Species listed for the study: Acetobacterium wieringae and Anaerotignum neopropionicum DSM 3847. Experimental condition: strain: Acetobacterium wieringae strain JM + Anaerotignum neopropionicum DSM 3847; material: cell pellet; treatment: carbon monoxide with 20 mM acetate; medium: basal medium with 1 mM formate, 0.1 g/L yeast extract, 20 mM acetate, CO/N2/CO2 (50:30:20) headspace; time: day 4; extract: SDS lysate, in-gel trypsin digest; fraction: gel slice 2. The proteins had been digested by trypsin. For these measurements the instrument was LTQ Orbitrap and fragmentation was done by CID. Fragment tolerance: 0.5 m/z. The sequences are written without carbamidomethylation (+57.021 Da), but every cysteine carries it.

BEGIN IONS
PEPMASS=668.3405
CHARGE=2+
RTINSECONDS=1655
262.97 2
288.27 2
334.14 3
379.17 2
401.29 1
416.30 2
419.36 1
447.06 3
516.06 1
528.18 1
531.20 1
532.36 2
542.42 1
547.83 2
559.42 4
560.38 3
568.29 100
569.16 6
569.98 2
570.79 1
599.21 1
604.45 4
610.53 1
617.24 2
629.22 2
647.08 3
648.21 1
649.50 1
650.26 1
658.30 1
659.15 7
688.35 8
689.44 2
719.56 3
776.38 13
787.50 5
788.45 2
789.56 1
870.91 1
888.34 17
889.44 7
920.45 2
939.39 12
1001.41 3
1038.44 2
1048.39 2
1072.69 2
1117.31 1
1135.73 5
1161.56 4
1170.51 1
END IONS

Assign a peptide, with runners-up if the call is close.
SLPVYGDGMQIR
Chance of being right: 99%

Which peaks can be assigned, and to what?
| m/z | ion |
|---|---|
| 559.42 | y10-18^2 |
| 568.29 | y10^2 |
| 604.45 | y5 |
| 719.56 | y6 |
| 776.38 | y7 |
| 939.39 | y8 |
| 1038.44 | y9 |
| 1048.39 | b10 |
| 1135.73 | y10 |
| 1161.56 | b11 |

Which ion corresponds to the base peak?
Identity of m/z 568.29: y10^2 - the last 10 residues (PVYGDGMQIR), charge 2+.